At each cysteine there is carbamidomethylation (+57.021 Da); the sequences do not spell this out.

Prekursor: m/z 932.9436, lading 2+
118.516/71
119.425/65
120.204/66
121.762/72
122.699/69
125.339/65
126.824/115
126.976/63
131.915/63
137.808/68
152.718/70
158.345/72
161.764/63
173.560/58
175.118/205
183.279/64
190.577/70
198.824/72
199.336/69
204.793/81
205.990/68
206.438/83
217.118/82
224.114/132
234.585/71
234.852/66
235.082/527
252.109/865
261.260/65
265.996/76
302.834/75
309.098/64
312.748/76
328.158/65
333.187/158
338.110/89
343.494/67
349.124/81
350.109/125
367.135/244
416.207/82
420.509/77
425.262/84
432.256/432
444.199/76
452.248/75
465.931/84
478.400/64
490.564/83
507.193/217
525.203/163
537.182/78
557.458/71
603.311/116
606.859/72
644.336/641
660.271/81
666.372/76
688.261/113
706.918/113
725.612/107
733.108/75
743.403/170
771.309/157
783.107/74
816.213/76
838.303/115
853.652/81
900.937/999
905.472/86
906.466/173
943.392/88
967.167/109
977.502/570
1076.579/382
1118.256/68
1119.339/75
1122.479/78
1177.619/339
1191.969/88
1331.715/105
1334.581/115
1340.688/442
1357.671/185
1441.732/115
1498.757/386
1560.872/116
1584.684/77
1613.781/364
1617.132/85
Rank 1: NHDGTYTVAYVPDVTGR
How sure: secure
Other contenders: nothing close
Precursor mass error: -1.3 ppm
Protein match: Filamin-A (FLNA, P21333)
Taxon: Homo sapiens
Precursor neutral mass: 1863.873 Da
Order not fixed by the main ion series: N1-H2, P12-D13, T15-G16
Labelled peaks:
* 175.118 = y1
* 333.187 = y3
* 432.256 = y4
* 644.336 = y6
* 743.403 = y7
* 906.466 = y8
* 977.502 = y9
* 1076.579 = y10
* 1177.619 = y11
* 1340.688 = y12
* 1441.732 = y13
* 1498.757 = y14
* 1613.781 = y15
* 252.109 = b2
* 367.135 = b3
* 525.203 = b5
* 688.261 = b6
* 1122.479 = b10
* 235.082 = b2-NH3
* 349.124 = b3-H2O
* 350.109 = b3-NH3
* 507.193 = b5-H2O
* 771.309 = b7-H2O
* 224.114 = a2
* 660.271 = a6

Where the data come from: Sampled organism(s): Homo sapiens. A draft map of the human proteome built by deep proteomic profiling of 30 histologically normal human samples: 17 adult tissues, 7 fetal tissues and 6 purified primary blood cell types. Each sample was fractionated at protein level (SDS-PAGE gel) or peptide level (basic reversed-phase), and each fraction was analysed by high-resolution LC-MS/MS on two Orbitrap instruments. The sample: clinical group: histologically normal; time: adult; material: colon; extract: basic reversed-phase peptide fractionation; method: basic reversed-phase fractionation, LTQ Orbitrap Elite; fraction: 08. Ions fragmented via HCD.